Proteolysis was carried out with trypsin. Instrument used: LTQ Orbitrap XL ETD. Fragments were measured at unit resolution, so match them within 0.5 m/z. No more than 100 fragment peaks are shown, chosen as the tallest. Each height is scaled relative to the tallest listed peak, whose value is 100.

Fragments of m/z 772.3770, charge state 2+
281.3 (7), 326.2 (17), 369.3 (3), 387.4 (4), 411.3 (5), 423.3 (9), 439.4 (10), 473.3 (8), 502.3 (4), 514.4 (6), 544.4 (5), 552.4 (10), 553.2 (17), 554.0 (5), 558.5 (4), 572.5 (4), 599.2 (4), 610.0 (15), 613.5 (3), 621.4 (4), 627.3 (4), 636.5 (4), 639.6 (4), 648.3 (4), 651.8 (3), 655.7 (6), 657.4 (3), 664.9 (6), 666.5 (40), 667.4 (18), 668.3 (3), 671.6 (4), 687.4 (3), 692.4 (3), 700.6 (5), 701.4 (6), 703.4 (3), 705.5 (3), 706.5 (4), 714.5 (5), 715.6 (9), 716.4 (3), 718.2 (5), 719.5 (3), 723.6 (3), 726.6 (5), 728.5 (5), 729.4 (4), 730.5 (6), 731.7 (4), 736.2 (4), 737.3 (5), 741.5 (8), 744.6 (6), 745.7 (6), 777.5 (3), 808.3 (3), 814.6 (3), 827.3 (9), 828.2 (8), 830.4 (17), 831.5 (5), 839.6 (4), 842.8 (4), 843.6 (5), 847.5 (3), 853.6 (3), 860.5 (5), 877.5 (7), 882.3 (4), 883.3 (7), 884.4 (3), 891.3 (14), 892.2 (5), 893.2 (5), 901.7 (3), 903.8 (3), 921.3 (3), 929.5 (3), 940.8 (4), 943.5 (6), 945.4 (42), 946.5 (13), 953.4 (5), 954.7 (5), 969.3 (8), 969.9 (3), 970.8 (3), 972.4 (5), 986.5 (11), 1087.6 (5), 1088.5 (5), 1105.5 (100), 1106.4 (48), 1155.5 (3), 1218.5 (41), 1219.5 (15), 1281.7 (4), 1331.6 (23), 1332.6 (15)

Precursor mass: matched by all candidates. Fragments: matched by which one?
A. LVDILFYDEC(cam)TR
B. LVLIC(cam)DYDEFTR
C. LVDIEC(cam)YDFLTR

B

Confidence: 99%
Peak annotations: y(3) at 423.3 | y(4) at 552.4 | y(5) at 667.4 | y(6) at 830.4 | y(7) at 945.4 | y(8) at 1105.5 | y(8)^2+ at 553.2 | y(9) at 1218.5 | y(9)^2+ at 610.0 | y(10) at 1331.6 | y(10)^2+ at 666.5 | b(3) at 326.2 | b(4) at 439.4 | b(6) at 714.5 | b(7) at 877.5 | a(4) at 411.3 | y(5) M+1 at 668.3 | y(6) M+1 at 831.5 | y(7) M+1 at 946.5 | y(8) M+1 at 1106.4 | y(9) M+1 at 1219.5 | y(10) M+1 at 1332.6